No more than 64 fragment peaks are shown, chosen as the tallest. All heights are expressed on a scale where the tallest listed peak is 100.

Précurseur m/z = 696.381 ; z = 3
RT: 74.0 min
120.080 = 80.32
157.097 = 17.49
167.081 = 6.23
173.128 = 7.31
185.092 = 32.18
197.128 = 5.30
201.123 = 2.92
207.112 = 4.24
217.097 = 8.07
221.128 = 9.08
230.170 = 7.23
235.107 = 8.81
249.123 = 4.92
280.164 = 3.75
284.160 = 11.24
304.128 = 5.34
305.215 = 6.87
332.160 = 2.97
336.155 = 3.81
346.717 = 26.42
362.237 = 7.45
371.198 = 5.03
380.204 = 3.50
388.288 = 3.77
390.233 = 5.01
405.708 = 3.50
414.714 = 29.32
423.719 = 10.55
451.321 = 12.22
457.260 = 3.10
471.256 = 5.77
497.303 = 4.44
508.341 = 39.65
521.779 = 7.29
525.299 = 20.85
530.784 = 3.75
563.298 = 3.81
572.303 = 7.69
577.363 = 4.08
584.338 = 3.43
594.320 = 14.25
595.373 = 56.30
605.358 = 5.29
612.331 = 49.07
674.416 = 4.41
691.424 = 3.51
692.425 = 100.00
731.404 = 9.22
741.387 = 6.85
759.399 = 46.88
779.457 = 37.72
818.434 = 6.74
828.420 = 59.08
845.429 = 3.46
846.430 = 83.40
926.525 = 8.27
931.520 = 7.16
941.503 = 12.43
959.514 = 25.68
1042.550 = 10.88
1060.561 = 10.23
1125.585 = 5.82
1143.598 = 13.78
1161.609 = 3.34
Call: (+304.21)-GYSFSLTTFSPSGK(+304.21)
Assignment confidence: very high
Modified residues: a TMTpro tag on the N-terminus and a TMTpro tag on K14
Formula: C84[13C]14H149N17[15N]4O28
Calculated monoisotopic mass: 2086.1232 Da
Explained intensity: 87%
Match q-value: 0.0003
Order not shown by the fragments: none
What each peak is: 451.32 y1; 508.34 y2; 595.37 y3; 692.43 y4; 346.72 y4++; 779.46 y5; 390.23 y5++; 926.53 y6; 362.24 b1; 525.30 b2; 612.33 b3; 759.40 b4; 846.43 b5; 959.51 b6; 1060.56 b7; 1161.61 b8; 577.36 y3-H2O; 674.42 y4-H2O; 594.32 b3-H2O; 741.39 b4-H2O; 828.42 b5-H2O; 941.50 b6-H2O; 1042.55 b7-H2O; 1143.60 b8-H2O; 497.30 a2; 584.34 a3; 731.40 a4; 818.43 a5; 931.52 a6; 157.10 internal-SP-CO; 167.08 internal-SP-H2O; 173.13 internal-SL-CO; 185.09 internal-SP; 201.12 internal-SL; 207.11 internal-SF-CO; 217.10 internal-SF-H2O; 221.13 internal-TF-CO; 235.11 internal-SF; 249.12 internal-TF; 332.16 internal-FSP; 336.16 internal-TFS; 120.08 immonium F; 305.22 whole tag

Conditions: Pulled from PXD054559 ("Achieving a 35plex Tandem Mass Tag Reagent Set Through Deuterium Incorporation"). The sample derives from Homo sapiens. Recorded for this sample: material: cells. The digestion used trypsin. The method of fragmentation was HCD.